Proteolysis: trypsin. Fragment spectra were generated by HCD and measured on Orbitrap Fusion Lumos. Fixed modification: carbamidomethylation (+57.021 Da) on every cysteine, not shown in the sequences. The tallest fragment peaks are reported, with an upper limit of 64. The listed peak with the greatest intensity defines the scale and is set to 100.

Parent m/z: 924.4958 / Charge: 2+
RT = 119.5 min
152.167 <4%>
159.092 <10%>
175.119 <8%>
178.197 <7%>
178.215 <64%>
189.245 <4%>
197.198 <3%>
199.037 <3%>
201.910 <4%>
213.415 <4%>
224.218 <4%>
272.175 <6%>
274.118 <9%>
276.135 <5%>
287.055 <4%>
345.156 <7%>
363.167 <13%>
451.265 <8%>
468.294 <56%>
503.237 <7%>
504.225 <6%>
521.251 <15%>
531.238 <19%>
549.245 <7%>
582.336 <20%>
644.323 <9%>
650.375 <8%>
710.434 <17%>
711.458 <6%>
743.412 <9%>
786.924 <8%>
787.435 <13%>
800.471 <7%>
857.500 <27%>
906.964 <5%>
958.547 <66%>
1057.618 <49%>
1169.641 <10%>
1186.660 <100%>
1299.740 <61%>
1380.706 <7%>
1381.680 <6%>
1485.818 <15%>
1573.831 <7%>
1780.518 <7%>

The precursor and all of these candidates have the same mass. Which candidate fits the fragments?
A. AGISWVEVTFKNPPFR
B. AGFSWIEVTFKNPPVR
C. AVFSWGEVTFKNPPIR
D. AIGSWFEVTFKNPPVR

Option B. Count of matched b and y ions: 1 for A, 17 for B, 1 for C and 9 for D.

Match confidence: secure
Assignments: 1186.660 (y10), 958.547 (y8), 1299.740 (y11), 468.294 (y4), 1057.618 (y9), 857.500 (y7), 582.336 (y5), 531.238 (b5-H2O), 710.434 (y6), 1485.818 (y12), 521.251 (a5), 363.167 (b4), 159.092 (imm W), 1169.641 (y10-NH3), 644.323 (b6-H2O), 743.412 (y12++), 274.118 (int SW), 175.119 (y1), 451.265 (y4-NH3), 786.924 (y13++), 650.375 (y11++), 345.156 (b4-H2O), 1380.706 (b12), 549.245 (b5), 276.135 (b3)